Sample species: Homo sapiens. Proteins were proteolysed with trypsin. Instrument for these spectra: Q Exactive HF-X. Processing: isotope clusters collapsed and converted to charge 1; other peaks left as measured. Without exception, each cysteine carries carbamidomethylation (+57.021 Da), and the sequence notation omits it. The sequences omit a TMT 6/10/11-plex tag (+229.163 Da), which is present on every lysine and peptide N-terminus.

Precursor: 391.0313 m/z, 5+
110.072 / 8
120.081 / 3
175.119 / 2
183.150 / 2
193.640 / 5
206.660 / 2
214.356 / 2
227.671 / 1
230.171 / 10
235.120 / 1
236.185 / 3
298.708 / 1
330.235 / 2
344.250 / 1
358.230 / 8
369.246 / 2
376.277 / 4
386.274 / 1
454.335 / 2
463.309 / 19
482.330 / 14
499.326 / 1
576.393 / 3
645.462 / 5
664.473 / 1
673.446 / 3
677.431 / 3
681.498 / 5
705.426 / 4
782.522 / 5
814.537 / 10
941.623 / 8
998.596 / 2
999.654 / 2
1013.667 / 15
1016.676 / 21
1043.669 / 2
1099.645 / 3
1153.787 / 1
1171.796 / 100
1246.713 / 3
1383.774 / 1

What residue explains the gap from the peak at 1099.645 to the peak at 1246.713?
The separation is 147.068, consistent with phenylalanine (F) at residue mass 147.068.

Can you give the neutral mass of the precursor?
From (m/z − 1.00728) × 5 we get 1950.120 Da.

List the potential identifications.
1. QLPHFTSEHIKR | very high

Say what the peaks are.
110.07 -> Imm-H, 120.08 -> Imm-F, 175.12 -> y1, 230.17 -> whole tag, 330.24 -> a1, 358.23 -> b1, 645.46 -> y3, 677.43 -> a4, 705.43 -> b4, 782.52 -> y4, 998.60 -> y6, 1099.65 -> y7, 1246.71 -> y8, 1383.77 -> y9

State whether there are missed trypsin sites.
The count is 1, after K11.

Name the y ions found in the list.
y1, y3, y4, y6, y7, y8 and y9.

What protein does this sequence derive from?
U5 small nuclear ribonucleoprotein 200 kDa helicase (SNRNP200, O75643), residues 1962 to 1973.